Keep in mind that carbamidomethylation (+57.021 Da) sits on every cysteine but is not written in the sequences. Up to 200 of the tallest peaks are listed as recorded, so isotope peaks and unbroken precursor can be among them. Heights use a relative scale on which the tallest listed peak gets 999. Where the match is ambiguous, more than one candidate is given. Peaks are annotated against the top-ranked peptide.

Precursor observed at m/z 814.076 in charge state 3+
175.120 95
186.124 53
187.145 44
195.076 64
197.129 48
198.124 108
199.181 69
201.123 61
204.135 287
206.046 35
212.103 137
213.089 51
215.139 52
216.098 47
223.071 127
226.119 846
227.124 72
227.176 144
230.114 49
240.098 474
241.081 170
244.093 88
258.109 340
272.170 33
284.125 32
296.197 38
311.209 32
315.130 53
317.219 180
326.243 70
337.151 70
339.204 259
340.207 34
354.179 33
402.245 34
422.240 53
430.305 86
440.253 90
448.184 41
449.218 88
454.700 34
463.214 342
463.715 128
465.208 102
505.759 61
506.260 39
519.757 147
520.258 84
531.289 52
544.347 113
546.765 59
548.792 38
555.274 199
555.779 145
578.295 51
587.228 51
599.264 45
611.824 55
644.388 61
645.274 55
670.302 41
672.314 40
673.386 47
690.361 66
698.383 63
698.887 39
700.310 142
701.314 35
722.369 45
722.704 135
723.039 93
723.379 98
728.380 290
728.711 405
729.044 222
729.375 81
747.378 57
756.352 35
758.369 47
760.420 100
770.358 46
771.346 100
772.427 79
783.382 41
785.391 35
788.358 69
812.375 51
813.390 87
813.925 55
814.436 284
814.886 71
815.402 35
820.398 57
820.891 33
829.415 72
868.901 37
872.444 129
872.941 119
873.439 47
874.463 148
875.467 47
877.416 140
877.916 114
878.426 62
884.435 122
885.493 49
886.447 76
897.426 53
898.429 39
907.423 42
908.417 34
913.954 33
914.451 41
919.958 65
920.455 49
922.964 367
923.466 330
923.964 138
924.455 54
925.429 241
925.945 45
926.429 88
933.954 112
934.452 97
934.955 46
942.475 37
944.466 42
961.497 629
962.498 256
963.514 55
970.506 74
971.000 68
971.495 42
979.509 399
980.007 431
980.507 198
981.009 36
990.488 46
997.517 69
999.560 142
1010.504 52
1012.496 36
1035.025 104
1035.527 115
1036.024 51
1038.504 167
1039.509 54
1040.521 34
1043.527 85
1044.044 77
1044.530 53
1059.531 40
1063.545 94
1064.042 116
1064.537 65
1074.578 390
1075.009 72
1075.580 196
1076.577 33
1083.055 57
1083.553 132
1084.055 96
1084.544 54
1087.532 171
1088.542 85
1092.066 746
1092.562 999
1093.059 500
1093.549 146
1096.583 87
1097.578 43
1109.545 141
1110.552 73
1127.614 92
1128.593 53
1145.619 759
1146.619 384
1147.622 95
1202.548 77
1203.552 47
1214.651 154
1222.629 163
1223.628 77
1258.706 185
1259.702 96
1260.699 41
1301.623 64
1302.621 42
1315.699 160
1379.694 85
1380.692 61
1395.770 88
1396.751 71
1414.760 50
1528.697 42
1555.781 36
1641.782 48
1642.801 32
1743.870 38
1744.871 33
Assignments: 204.135 -> y2, 317.219 -> y3, 430.305 -> y4, 544.347 -> y5, 673.386 -> y6, 760.420 -> y7, 874.463 -> y8, 961.497 -> y9, 1074.578 -> y10, 1145.619 -> y11, 1258.706 -> y12, 1395.770 -> y13, 698.383 -> y13²⁺, 1555.781 -> y14, 1743.870 -> y16, 872.444 -> y16²⁺, 922.964 -> y17²⁺, 979.509 -> y18²⁺, 1043.527 -> y19²⁺, 1092.066 -> y20²⁺, 728.380 -> y20³⁺, 258.109 -> b2, 186.124 -> y2-H2O, 944.466 -> y9-NH3, 1127.614 -> y11-H2O, 1128.593 -> y11-NH3, 913.954 -> y17-H2O²⁺, 914.451 -> y17-NH3²⁺, 970.506 -> y18-H2O²⁺, 1035.025 -> y19-NH3²⁺, 1083.055 -> y20-H2O²⁺, 1083.553 -> y20-NH3²⁺, 240.098 -> b2-H2O, 241.081 -> b2-NH3, 337.151 -> b3-H2O, 465.208 -> b4-H2O, 578.295 -> b5-H2O, 230.114 -> a2, 187.145 -> int(LT-CO), 197.129 -> int(LT-H2O), 198.124 -> int(QP-CO), 199.181 -> int(LL-CO), 201.123 -> int(IS), 215.139 -> int(LT), 216.098 -> int(EN-CO), 226.119 -> int(QP), 227.176 -> int(LL), 244.093 -> int(EN), 339.204 -> int(PQL), 354.179 -> int(QPQ), 440.253 -> int(PQLT), 227.124 -> int(QP) iso1, 340.207 -> int(PQL) iso1, 698.887 -> y13²⁺ iso1, 728.711 -> y20³⁺ iso1, 729.044 -> y20³⁺ iso2, 729.375 -> y20³⁺ iso3, 872.941 -> y16²⁺ iso1, 873.439 -> y16²⁺ iso2, 875.467 -> y8 iso1, 923.466 -> y17²⁺ iso1, 923.964 -> y17²⁺ iso2, 962.498 -> y9 iso1, 971.000 -> y18-H2O²⁺ iso1, 971.495 -> y18-H2O²⁺ iso2, 980.007 -> y18²⁺ iso1, 980.507 -> y18²⁺ iso2, 981.009 -> y18²⁺ iso3, 1035.527 -> y19-NH3²⁺ iso1, 1036.024 -> y19-NH3²⁺ iso2, 1075.580 -> y10 iso1, 1076.577 -> y10 iso2, 1084.055 -> y20-NH3²⁺ iso1, 1092.562 -> y20²⁺ iso1, 1093.059 -> y20²⁺ iso2, 1146.619 -> y11 iso1, 1147.622 -> y11 iso2, 1259.702 -> y12 iso1, 1260.699 -> y12 iso2, 1744.871 -> y16 iso1
Matches:
1) EQPQLTSTCHIAISNSENLLGK [99%]
Chemical formula: C102H170N30O37S | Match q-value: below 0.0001 | Protein: Proliferation marker protein Ki-67 (MKI67, P46013) | Position in protein: 765-786 | Precursor neutral mass: 2439.206 Da | Residues the ladder does not order: E1-Q2, S7-T8, G21-K22

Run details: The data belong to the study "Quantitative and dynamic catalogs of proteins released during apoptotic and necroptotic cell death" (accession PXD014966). Species sampled: Homo sapiens. Urea denaturation and sonication, DTT reduction, iodoacetamide alkylation, LysC/trypsin overnight digestion, C18 StageTip cleanup; label-free LC-MS/MS on Orbitrap instruments. The sample: treatment: vehicle (DMSO); time: 7 h; method: label-free. The digest was prepared with trypsin. Fragmentation by HCD.